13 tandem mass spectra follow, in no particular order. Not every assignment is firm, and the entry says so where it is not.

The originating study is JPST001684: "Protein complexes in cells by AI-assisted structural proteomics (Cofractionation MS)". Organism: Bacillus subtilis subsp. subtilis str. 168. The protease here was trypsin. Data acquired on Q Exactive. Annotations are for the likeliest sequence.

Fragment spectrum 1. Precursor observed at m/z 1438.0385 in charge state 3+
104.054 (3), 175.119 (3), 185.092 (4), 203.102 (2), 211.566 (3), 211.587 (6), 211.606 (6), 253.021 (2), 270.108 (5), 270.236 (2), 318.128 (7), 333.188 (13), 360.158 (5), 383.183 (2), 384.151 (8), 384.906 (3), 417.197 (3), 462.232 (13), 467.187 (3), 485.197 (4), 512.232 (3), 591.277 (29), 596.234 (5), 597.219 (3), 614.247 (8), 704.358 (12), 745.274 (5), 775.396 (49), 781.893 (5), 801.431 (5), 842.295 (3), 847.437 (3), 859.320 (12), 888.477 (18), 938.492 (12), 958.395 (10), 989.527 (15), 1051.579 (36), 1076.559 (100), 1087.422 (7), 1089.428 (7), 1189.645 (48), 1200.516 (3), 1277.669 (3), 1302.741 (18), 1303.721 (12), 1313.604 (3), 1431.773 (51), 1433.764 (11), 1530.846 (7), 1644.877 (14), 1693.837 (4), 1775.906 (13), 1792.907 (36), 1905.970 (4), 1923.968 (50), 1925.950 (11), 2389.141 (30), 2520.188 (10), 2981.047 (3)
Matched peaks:
175.119 → y1+
333.188 → y3+
462.232 → y4+
591.277 → y5+
704.358 → y6+
775.396 → y7+
888.477 → y8+
989.527 → y9+
1076.559 → y10+
1189.645 → y11+
1302.741 → y12+
1431.773 → y13+
1530.846 → y14+
1644.877 → y15+
1775.906 → y16+
2389.141 → y22+
2520.188 → y23+
203.102 → b2+
318.128 → b3+
417.197 → b4+
801.431 → b8+
938.492 → b9+
1051.579 → b10+
1277.669 → b12+
1433.764 → b14+
781.893 → b15++
1693.837 → b16+
847.437 → b16++
1792.907 → b17+
1923.968 → b18+
1925.950 → b36++
185.092 → b2-H2O+
1905.970 → b18-H2O+
270.108 → int(PGD)
360.158 → int(VEM)
384.151 → int(PGDN)
485.197 → int(PGDNT)
512.232 → int(PEGVE)
104.054 → imm M
Peptide candidates:
  TTDVTGIIHLPEGVEMVMPGDNTEMNVELISTIAIEEGTR | very strong, 99%
Theoretical neutral mass: 4311.0960 Da | Error: -0.5 ppm | Bonds covered: 27 of 39 | Protein: Elongation factor Tu (tuf, P33166) | Taxon: Bacillus subtilis | Neutral mass: 4311.094 Da

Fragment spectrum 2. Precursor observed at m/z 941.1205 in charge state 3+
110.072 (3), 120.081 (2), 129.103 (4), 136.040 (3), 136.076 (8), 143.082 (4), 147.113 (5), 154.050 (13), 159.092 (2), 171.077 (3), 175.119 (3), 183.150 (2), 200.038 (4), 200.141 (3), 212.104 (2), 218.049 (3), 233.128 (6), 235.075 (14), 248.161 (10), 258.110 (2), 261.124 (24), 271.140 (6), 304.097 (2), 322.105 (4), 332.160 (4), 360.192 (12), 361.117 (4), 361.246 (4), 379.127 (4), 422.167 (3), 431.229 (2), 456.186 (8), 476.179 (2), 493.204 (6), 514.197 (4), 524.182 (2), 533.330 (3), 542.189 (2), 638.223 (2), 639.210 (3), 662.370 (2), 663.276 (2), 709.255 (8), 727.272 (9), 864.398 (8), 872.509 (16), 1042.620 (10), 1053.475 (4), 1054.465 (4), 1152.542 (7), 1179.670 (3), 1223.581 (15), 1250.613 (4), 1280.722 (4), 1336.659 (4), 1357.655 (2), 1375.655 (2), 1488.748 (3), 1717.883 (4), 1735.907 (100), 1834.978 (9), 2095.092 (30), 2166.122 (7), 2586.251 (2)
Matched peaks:
147.113 → y1+
248.161 → y2+
361.246 → y3+
533.330 → y5+
662.370 → y6+
872.509 → y8+
1042.620 → y10+
1179.670 → y11+
1280.722 → y12+
1735.907 → y16+
1834.978 → y17+
2095.092 → y19+
2166.122 → y20+
1250.613 → y23++
235.075 → b2+
322.105 → b3+
379.127 → b4+
542.189 → b5+
727.272 → b7+
129.103 → y1-H2O+
1717.883 → y16-H2O+
171.077 → b2-CH4SO+
258.110 → b3-CH4SO+
304.097 → b3-H2O+
361.117 → b4-H2O+
524.182 → b5-H2O+
638.223 → b6-H2O+
639.210 → b6-NH3+
663.276 → b7-CH4SO+
709.255 → b7-H2O+
514.197 → a5+
233.128 → int(PY-CO)
261.124 → int(PY)
332.160 → int(APY)
360.192 → int(PYV)
422.167 → int(SGYN)
431.229 → int(APYV)
456.186 → int(PGWD)
110.072 → imm H
136.076 → imm Y
159.092 → imm W
Peptide candidates:
  SM[Oxidation]SGYNAPYVPGWDTHGLPIETALTK | very strong, 99%
Theoretical neutral mass: 2820.3429 Da | Error: -1.1 ppm | Bonds covered: 17 of 25 | Protein: Isoleucine--tRNA ligase (ileS, Q45477) | Taxon: Bacillus subtilis | Neutral mass: 2820.340 Da

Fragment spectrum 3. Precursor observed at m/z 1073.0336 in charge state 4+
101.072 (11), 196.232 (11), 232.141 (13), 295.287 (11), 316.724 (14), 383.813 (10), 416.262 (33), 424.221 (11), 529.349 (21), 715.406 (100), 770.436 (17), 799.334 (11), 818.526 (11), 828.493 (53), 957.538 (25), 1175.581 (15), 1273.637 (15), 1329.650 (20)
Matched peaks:
232.141 → y2+
416.262 → y4+
529.349 → y5+
715.406 → y7+
828.493 → y8+
957.538 → y9+
101.072 → imm Q
Peptide candidates:
  SNQGTC[+71.0371]YNQRPIVSVGDEVVKGEILADGPSM[+15.9949]ELGELALGR | weak, 60%
Neutral mass: 4288.105 Da

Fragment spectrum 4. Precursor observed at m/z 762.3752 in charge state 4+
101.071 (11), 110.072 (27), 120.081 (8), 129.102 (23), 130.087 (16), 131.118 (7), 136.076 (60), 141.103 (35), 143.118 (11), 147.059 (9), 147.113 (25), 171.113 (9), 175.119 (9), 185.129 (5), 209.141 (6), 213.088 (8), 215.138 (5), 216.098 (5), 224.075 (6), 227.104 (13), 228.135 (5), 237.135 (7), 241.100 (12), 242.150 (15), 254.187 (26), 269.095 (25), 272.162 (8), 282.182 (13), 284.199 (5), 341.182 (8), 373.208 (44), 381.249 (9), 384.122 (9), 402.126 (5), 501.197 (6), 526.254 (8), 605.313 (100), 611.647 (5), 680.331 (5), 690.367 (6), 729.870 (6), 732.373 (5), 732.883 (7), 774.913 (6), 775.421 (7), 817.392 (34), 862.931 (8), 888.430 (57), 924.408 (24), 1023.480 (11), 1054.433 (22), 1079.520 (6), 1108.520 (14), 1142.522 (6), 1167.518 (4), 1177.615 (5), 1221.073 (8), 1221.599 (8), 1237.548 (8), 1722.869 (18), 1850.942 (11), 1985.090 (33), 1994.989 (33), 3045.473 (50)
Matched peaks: no ion series assigned
Peptide candidates: unassigned
Neutral mass: 3045.472 Da

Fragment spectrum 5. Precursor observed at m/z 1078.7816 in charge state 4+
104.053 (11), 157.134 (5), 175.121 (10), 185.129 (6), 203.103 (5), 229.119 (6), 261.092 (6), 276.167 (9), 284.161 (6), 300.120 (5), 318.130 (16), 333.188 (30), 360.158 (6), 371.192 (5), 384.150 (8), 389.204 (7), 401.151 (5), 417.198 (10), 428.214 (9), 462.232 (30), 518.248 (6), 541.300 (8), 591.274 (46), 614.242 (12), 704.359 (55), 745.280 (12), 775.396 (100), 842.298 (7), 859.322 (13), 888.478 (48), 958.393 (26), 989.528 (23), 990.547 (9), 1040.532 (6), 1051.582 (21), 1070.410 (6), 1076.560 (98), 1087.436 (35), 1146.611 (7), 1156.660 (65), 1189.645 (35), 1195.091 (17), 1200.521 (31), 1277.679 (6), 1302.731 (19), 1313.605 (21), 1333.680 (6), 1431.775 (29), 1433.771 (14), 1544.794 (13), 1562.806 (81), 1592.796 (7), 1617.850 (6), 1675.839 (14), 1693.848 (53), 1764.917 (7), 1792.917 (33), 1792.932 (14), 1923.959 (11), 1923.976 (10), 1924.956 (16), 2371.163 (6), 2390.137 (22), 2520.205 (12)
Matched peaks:
175.121 → y1+
276.167 → y2+
333.188 → y3+
462.232 → y4+
591.274 → y5+
704.359 → y6+
775.396 → y7+
888.478 → y8+
989.528 → y9+
1076.560 → y10+
1189.645 → y11+
1302.731 → y12+
1431.775 → y13+
1195.091 → y22++
2520.205 → y23+
203.103 → b2+
318.130 → b3+
417.198 → b4+
518.248 → b5+
1051.582 → b10+
1277.679 → b12+
1433.771 → b14+
1562.806 → b15+
1693.848 → b16+
1792.917 → b17+
1923.959 → b18+
2371.163 → y22-H2O+
300.120 → b3-H2O+
1544.794 → b15-H2O+
1675.839 → b16-H2O+
2390.137 → b23-H2O+
389.204 → a4+
1764.917 → a17+
157.134 → int(IA-CO)
185.129 → int(IA)
229.119 → int(VE)
261.092 → int(EM)
360.158 → int(VEM)
384.150 → int(PGDN)
401.151 → int(MPGD)
614.242 → int(PGDNTE)
104.053 → imm M
1924.956 → b18+ isotope
Peptide candidates:
  TTDVTGIIHLPEGVEMVMPGDNTEMNVELISTIAIEEGTR | very strong, 99%
Theoretical neutral mass: 4311.0960 Da | Error: +0.3 ppm | Bonds covered: 24 of 39 | Protein: Elongation factor Tu (tuf, P33166) | Taxon: Bacillus subtilis | Neutral mass: 4311.097 Da

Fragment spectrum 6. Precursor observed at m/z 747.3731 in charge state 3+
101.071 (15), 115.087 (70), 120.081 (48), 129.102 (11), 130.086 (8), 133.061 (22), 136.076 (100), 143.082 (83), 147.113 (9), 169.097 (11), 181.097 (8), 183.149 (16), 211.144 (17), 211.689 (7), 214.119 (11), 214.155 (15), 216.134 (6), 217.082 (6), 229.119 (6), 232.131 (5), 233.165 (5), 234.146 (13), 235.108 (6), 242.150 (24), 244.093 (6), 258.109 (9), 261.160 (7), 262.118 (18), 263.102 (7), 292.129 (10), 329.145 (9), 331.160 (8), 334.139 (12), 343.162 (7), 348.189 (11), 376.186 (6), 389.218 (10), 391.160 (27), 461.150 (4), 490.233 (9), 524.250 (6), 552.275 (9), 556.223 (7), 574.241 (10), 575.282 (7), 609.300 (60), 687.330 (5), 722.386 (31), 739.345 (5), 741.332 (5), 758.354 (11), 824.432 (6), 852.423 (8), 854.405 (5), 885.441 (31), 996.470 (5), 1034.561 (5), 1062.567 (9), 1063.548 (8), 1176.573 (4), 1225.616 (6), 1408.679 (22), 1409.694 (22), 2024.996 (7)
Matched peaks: no ion series assigned
Peptide candidates: unidentified
Neutral mass: 2239.097 Da

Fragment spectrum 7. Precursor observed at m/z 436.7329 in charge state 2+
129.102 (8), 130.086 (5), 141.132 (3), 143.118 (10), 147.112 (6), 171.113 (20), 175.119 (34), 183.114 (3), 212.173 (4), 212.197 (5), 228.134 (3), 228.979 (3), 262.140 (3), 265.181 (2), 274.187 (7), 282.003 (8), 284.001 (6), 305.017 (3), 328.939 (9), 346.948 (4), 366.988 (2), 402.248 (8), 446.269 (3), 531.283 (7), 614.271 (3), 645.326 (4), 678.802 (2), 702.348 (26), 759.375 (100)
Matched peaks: no ion series assigned
Peptide candidates: unidentified
Neutral mass: 871.451 Da

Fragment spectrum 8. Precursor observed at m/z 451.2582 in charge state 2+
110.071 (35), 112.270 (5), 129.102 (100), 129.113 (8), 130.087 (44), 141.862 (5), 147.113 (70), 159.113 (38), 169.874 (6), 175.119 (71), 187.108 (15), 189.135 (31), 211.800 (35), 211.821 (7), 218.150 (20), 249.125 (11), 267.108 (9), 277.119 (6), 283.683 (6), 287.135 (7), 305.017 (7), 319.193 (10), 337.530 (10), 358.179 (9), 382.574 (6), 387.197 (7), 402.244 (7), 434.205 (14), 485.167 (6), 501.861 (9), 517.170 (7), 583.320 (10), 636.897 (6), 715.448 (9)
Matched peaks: no ion series assigned
Peptide candidates: none found
Neutral mass: 900.502 Da

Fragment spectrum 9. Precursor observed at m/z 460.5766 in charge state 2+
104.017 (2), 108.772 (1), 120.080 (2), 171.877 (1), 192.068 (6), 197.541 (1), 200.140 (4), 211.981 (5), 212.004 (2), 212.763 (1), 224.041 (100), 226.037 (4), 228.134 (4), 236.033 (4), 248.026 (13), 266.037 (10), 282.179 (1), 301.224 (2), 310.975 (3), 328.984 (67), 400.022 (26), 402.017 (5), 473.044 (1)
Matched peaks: no ion series assigned
Peptide candidates: unknown
Neutral mass: 919.139 Da

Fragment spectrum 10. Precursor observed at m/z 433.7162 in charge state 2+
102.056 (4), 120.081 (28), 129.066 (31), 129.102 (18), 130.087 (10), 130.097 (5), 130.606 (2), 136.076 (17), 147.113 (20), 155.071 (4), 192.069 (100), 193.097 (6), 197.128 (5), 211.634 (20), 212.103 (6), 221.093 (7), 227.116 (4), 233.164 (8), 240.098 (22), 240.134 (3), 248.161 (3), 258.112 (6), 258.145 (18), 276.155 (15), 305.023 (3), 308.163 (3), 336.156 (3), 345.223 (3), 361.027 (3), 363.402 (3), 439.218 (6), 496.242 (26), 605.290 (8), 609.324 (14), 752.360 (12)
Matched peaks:
147.113 → y1+
276.155 → y2+
439.218 → y3+
496.242 → y4+
609.324 → y5+
258.112 → b2+
129.102 → y1-H2O+
130.087 → y1-NH3+
258.145 → y2-H2O+
240.098 → b2-H2O+
102.056 → a1+
136.076 → imm Y
Peptide candidates:
  EQLGYEK | strong, 95%
Theoretical neutral mass: 865.4181 Da | Error: -0.3 ppm | Bonds covered: 5 of 6 | Protein: Putative tRNA-binding protein YtpR (ytpR, O34943) | Taxon: Bacillus subtilis | Neutral mass: 865.418 Da

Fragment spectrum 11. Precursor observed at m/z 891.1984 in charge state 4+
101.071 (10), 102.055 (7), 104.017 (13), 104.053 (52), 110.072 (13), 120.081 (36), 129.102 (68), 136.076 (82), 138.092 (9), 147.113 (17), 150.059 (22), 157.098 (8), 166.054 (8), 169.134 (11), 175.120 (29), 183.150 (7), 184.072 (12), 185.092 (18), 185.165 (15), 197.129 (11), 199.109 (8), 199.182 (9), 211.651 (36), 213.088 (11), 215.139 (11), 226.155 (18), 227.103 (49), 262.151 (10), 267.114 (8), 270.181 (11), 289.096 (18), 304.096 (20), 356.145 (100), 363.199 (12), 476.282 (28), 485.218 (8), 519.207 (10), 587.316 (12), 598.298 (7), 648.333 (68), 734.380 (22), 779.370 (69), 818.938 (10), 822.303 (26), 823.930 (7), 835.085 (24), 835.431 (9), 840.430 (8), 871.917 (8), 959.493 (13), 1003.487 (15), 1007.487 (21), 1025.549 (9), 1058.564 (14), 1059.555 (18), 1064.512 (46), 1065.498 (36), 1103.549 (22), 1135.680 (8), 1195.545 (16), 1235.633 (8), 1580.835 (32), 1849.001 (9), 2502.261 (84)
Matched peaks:
175.120 → y1+
262.151 → y2+
363.199 → y3+
476.282 → y4+
648.333 → y6+
779.370 → y7+
1007.487 → y9+
1064.512 → y10+
1195.545 → y11+
1059.555 → y28+++
289.096 → b2+
485.218 → b4+
598.298 → b5+
840.430 → b7+
818.938 → b14++
1849.001 → b16+
304.096 → int(MGD)
356.145 → int(PEE)
519.207 → int(PEEY)
102.055 → imm E
104.053 → imm M
136.076 → imm Y
Peptide candidates:
  C[+71.0371]NPVLLEPIMKVEVVIPEEYMGDIMGDITSR | strong, 90%
Protein: Elongation factor G (fusA, P80868) | Taxon: Bacillus subtilis | Neutral mass: 3560.764 Da

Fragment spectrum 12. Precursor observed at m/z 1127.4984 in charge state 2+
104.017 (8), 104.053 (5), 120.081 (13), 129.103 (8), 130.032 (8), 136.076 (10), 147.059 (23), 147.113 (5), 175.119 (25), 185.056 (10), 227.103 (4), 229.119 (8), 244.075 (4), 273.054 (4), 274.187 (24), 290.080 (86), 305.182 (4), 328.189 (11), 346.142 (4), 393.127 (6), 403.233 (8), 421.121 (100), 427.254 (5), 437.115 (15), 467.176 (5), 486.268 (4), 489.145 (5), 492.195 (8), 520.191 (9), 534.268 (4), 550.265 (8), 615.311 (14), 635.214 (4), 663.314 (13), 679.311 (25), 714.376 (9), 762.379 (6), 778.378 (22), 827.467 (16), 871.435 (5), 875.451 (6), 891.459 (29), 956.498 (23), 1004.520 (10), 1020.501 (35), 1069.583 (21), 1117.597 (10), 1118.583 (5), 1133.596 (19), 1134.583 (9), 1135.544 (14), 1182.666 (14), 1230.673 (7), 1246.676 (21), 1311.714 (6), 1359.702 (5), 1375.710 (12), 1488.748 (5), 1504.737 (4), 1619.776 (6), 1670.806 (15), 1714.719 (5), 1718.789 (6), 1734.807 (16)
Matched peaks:
175.119 → y1+
274.187 → y2+
403.233 → y3+
550.265 → y4+
679.311 → y5+
778.378 → y6+
891.459 → y7+
1020.501 → y8+
1133.596 → y9+
1246.676 → y10+
1375.710 → y11+
1504.737 → y12+
1619.776 → y13+
1734.807 → y14+
290.080 → b2+
421.121 → b3+
520.191 → b4+
635.214 → b5+
486.268 → y4-CH4SO+
615.311 → y5-CH4SO+
714.376 → y6-CH4SO+
827.467 → y7-CH4SO+
956.498 → y8-CH4SO+
1069.583 → y9-CH4SO+
1182.666 → y10-CH4SO+
1311.714 → y11-CH4SO+
1670.806 → y14-CH4SO+
147.059 → a1+
393.127 → a3+
492.195 → a4+
229.119 → int(VE)
346.142 → int(DMV)
489.145 → int(DDEE)
104.053 → imm M
Peptide candidates:
  C[+71.0371]DMVDDEELLELVEM[+15.9949]EVR | strong, 90%
Protein: Elongation factor Tu (tuf, P33166) | Taxon: Bacillus subtilis | Neutral mass: 2252.982 Da

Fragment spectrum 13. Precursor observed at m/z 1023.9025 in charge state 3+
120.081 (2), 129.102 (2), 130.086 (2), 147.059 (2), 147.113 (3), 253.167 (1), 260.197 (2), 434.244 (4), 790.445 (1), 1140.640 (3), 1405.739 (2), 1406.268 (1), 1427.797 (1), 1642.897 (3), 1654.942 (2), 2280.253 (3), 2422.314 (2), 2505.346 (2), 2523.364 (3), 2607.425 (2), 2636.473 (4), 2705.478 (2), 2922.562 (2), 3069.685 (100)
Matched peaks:
147.113 → y1+
260.197 → y2+
434.244 → y3+
790.445 → y7+
1642.897 → y15+
1427.797 → b13+
1654.942 → b15+
2280.253 → b21+
1140.640 → b21++
2422.314 → b23+
2523.364 → b24+
2636.473 → b25+
1405.739 → b26++
129.102 → y1-H2O+
130.086 → y1-NH3+
253.167 → b2-NH3+
2505.346 → b24-H2O+
3069.685 → p+
Peptide candidates:
  IRVPLGVVGMIYEARPNVTVDAATLC[+71.0371]LK | strong, 90%
Protein: Gamma-glutamyl phosphate reductase (proA, P39821) | Taxon: Bacillus subtilis | Neutral mass: 3068.686 Da